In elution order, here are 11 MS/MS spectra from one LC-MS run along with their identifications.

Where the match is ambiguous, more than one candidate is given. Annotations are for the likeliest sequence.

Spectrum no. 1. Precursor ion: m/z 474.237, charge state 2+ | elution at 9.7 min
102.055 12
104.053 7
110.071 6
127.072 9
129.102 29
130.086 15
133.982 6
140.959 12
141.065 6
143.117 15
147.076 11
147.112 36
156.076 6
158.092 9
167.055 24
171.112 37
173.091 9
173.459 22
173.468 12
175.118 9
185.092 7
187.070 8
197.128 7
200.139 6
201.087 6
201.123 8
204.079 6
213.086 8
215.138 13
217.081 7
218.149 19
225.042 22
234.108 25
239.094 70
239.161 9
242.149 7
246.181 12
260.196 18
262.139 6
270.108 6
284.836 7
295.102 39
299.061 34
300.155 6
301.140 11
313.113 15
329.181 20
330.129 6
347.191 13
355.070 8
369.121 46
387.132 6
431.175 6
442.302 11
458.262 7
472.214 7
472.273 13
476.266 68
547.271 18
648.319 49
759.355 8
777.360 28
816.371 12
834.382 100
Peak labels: 147.112 [y1 +K], 218.149 [y2 +A], 347.191 [y3 +E], 547.271 [y5 +AE], 648.319 [y6 +T], 777.360 [y7 +E], 834.382 [y8 +G], 171.112 [b2 +LG], 300.155 [b3 +E], 129.102 [y1-H2O], 130.086 [y1-NH3], 200.139 [y2-H2O], 201.123 [y2-NH3], 329.181 [y3-H2O], 759.355 [y7-H2O], 816.371 [y8-H2O], 143.117 [a2], 330.129 [int AEE], 431.175 [int ETAE], 102.055 [imm E]
Assignment: LGETAEEAK
Match probability: 0.99
Competing matches: none

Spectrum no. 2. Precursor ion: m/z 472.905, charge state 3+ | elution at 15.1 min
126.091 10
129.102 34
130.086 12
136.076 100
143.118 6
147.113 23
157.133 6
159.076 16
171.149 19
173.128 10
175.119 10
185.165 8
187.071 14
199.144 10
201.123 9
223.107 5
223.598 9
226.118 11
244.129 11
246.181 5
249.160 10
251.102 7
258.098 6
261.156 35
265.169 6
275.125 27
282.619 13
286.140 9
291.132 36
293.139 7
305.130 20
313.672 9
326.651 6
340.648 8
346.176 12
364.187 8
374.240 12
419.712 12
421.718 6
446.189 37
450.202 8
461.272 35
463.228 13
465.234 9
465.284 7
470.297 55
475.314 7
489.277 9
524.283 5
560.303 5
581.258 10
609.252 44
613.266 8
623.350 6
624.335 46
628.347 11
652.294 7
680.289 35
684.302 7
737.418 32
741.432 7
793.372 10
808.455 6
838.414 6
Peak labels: 147.113 [y1 +K], 261.156 [y2 +N], 374.240 [y3 +L], 461.272 [y4 +S], 624.335 [y5 +Y], 737.418 [y6 +L], 808.455 [y7 +A], 275.125 [b2 +HH], 446.189 [b4 +GN], 223.598 [b4^2+], 609.252 [b5 +Y], 305.130 [b5^2+], 680.289 [b6 +A], 340.648 [b6^2+], 793.372 [b7 +L], 129.102 [y1-H2O], 130.086 [y1-NH3], 244.129 [y2-NH3], 581.258 [a5], 652.294 [a6], 173.128 [int SL-CO], 201.123 [int SL], 223.107 [int YS-CO], 251.102 [int YS], 346.176 [int LYS-H2O], 364.187 [int LYS], 136.076 [imm Y]
Assignment: HHGNYALYSLNK
Match probability: 0.99
Competing matches: none

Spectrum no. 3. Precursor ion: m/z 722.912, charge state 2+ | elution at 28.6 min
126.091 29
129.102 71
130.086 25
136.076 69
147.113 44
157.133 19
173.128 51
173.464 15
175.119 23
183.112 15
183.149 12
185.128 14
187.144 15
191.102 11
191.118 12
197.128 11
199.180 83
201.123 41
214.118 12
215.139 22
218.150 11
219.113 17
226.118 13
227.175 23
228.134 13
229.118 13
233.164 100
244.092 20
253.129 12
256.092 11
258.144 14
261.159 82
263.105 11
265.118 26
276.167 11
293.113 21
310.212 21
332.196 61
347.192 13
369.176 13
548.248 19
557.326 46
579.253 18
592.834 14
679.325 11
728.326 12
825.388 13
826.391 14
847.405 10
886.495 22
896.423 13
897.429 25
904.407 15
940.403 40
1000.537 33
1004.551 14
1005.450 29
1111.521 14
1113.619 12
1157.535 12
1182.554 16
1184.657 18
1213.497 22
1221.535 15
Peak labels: 147.113 [y1 +K], 347.192 [y3 +AE], 557.326 [y5 +PL], 886.495 [y8 +SNK], 1000.537 [y9 +N], 1113.619 [y10 +L], 1184.657 [y11 +A], 592.834 [y11^2+], 261.159 [b2 +IF], 332.196 [b3 +A], 129.102 [y1-H2O], 130.086 [y1-NH3], 258.144 [y2-H2O], 233.164 [a2]
Assignment: IFALNSNKPLAEK
Match probability: 0.99
Competing matches: none

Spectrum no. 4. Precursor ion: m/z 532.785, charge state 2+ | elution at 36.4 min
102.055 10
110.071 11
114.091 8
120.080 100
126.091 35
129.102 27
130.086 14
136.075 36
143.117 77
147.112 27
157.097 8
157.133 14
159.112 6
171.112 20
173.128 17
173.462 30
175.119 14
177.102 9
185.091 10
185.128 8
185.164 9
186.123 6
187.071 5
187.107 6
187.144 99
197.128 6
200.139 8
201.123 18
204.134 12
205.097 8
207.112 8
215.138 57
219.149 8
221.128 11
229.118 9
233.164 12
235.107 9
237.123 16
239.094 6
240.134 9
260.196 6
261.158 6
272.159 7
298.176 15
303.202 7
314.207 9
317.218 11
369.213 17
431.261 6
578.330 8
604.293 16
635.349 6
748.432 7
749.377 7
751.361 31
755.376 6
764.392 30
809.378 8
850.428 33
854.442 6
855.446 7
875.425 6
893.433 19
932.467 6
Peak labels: 147.112 [y1 +K], 204.134 [y2 +G], 303.202 [y3 +V], 604.293 [y6 +GED], 751.361 [y7 +F], 850.428 [y8 +V], 215.138 [b2 +TL], 314.207 [b3 +V], 129.102 [y1-H2O], 130.086 [y1-NH3], 186.123 [y2-H2O], 187.107 [y2-NH3], 197.128 [b2-H2O], 187.144 [a2], 102.055 [imm E], 120.080 [imm F]
Assignment: TLVFGEDVGK
Match probability: 0.99
Competing matches: none

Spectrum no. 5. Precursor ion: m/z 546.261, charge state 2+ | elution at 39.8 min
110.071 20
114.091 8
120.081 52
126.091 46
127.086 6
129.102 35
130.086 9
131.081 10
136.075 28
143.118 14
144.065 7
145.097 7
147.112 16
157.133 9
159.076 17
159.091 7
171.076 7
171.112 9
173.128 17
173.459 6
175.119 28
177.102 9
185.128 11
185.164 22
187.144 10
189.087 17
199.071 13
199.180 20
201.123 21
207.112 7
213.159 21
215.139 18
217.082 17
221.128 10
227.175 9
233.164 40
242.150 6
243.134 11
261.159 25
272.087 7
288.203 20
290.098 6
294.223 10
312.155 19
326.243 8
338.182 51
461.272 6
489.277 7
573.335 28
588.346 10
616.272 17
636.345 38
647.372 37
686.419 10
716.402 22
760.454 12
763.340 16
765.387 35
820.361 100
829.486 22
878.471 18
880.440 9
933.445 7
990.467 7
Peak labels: 175.119 [y1 +R], 338.182 [y2 +Y], 616.272 [y4 +YD], 763.340 [y5 +F], 820.361 [y6 +G], 933.445 [y7 +I], 990.467 [y8 +G], 159.076 [b2 +TG], 131.081 [a2], 120.081 [imm F], 136.075 [imm Y]
Assignment: TGIGFYDYR
Match probability: 0.99
Competing matches: none

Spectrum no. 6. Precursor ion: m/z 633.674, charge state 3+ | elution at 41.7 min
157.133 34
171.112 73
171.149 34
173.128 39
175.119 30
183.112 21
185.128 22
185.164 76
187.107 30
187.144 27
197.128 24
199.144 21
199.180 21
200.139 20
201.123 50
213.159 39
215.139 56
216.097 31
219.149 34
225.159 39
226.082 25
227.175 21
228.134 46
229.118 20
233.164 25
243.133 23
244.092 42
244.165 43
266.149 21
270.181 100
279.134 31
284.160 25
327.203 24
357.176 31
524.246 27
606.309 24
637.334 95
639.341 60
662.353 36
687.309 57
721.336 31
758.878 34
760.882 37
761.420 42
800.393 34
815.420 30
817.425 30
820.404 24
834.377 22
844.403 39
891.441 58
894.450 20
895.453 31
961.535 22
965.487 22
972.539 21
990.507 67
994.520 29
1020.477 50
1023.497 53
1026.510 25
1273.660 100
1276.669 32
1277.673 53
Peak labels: 606.309 [y5], 721.336 [y6 +D], 820.404 [y7 +V], 891.441 [y8 +A], 990.507 [y9 +V], 1273.660 [y12 +PSV], 637.334 [y12^2+], 758.878 [y14^2+ +NE], 815.420 [y15^2+ +L], 171.112 [b2 +GI], 270.181 [b3 +V], 187.107 [y3-NH3^2+], 1276.669 [b13-NH3], 266.149 [int PSV-H2O], 284.160 [int PSV], 327.203 [int VLN], 357.176 [int LNE]
Assignment: GIVLNEPSVVAVDTDKDK
Match probability: 0.99
Competing matches: none

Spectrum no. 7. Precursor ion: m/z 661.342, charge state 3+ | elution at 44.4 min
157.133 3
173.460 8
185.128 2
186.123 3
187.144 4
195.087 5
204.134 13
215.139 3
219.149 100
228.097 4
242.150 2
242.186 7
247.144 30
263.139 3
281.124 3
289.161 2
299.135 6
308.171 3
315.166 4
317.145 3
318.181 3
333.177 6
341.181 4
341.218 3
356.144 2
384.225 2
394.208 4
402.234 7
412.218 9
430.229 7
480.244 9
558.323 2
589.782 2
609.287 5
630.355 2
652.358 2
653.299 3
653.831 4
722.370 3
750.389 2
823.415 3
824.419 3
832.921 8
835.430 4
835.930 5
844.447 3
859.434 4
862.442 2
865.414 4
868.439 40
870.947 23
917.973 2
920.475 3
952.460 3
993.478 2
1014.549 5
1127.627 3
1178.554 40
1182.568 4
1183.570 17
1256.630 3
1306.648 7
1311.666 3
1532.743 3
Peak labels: 204.134 [y2 +GK], 333.177 [y3 +E], 480.244 [y4 +F], 609.287 [y5 +E], 722.370 [y6 +I], 823.415 [y7 +T], 952.460 [y8 +E], 1178.554 [y10 +PE], 589.782 [y10^2+], 1306.648 [y11 +K], 653.831 [y11^2+], 832.921 [y15^2+], 868.439 [y16^2+ +A], 917.973 [y17^2+ +V], 247.144 [b2 +FV], 318.181 [b3 +A], 186.123 [y2-H2O], 315.166 [y3-H2O], 859.434 [y16-H2O^2+], 219.149 [a2], 187.144 [int TL-CO], 215.139 [int TL], 242.186 [int LK], 317.145 [int AGST], 356.144 [int PEE]
Assignment: FVAGSTLKPEETIEFEGK
Match probability: 0.99
Competing matches: none
Probably co-isolated: HGIGIVDIVENR, 2+, precursor 661.36. Ions: 195.087 [b2], 289.161 [y2], 308.171 [b3], 630.355 [y5], 844.447 [y7], 1014.549 [y9]

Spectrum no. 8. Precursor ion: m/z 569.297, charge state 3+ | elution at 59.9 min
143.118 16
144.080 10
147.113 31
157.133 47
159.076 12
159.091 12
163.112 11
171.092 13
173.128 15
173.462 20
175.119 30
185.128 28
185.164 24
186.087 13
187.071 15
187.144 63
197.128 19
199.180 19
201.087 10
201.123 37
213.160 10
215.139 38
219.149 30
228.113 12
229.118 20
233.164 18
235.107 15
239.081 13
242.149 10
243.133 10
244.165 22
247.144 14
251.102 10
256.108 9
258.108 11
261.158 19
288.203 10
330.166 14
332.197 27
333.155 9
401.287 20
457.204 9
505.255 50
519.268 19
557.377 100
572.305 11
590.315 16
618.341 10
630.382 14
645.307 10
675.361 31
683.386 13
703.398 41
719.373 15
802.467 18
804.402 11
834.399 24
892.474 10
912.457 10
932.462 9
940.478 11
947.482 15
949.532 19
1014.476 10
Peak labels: 175.119 [y1 +R], 288.203 [y2 +L], 401.287 [y3 +L], 557.377 [y5 +GV], 215.139 [b2 +TL], 330.166 [b3 +D], 197.128 [b2-H2O], 187.144 [a2], 258.108 [int EAG]
Assignment: TLDYAEAGDNVGVLLR
Match probability: 0.90
Competing matches: none

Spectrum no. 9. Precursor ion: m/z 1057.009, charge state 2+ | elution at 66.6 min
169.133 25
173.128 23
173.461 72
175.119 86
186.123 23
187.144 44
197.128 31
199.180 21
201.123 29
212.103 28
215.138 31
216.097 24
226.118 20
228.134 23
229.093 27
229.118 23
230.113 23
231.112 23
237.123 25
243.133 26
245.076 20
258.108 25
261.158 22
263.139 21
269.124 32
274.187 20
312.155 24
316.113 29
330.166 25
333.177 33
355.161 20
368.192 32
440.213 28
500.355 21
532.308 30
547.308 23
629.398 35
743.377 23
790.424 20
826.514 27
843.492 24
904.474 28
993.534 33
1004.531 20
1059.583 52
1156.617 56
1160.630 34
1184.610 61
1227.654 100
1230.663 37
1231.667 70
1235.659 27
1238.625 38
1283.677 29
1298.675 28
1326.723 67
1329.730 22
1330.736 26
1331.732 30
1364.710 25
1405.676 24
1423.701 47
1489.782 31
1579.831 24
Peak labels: 333.177 [y3 +GEK], 547.308 [y5 +TI], 790.424 [y8 +ATA], 1004.531 [y10 +VD], 1238.625 [y12 +SF], 1423.701 [y14 +GQ]
Assignment: MADGTTLGQSFVDATATIGEK
Match probability: 0.90
Competing matches: none

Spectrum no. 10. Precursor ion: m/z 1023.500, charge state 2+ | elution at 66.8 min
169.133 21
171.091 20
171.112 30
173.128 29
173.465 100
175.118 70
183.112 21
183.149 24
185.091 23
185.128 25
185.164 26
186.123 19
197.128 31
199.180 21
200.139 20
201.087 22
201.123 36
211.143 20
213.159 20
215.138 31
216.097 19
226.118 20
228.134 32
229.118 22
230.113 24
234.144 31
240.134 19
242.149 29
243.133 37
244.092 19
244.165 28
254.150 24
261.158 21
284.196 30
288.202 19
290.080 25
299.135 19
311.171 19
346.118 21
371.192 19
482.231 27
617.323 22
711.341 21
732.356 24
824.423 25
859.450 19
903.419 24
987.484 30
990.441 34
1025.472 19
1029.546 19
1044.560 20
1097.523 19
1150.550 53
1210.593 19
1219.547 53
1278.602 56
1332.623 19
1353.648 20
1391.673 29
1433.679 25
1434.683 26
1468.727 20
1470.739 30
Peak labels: 175.118 [y1 +R], 482.231 [y4 +GYS], 711.341 [y6 +TQ], 824.423 [y7 +L], 987.484 [y8 +Y], 1150.550 [y9 +Y], 1278.602 [y10 +Q], 242.149 [b3 +AGL]
Assignment: AGLPSDNLQYYLTQGYSR
Match probability: 0.99
Competing matches: none

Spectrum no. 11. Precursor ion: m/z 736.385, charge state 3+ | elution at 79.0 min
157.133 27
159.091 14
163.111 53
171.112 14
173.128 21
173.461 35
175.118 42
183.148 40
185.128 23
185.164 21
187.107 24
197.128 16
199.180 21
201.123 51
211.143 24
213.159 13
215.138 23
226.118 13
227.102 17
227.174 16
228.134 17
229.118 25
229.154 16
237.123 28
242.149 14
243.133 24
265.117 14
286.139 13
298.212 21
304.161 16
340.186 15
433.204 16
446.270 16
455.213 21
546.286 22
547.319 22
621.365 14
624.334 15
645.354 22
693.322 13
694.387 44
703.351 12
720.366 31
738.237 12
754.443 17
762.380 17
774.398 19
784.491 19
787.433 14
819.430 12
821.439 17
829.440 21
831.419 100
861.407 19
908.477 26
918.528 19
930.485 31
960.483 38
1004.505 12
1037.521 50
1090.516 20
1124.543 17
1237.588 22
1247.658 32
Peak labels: 175.118 [y1 +R], 446.270 [y4 +ITG], 547.319 [y5 +T], 694.387 [y6 +F], 908.477 [y8 +DV], 1037.521 [y9 +E], 1247.658 [y11 +PI], 624.334 [y11^2+], 829.440 [b7], 960.483 [b8 +M], 455.213 [b4-NH3], 187.107 [a2], 340.186 [int PIE]
Assignment: DVEKPFLMPIEDVFTITGR
Match probability: 0.90
Competing matches: none

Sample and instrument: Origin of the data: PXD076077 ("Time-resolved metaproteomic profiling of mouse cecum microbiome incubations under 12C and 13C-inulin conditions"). Mouse cecal microbial communities were incubated anaerobically in diluted medium with inulin, either unlabeled or uniformly 13C-labeled, to trace substrate assimilation into proteins by proteomic stable isotope probing. Samples were taken over a 24-hour time course (0–24 h) with biological replicates and analysed by label-free metaproteomics. The digest was prepared with trypsin. Acquired on Orbitrap Fusion with HCD.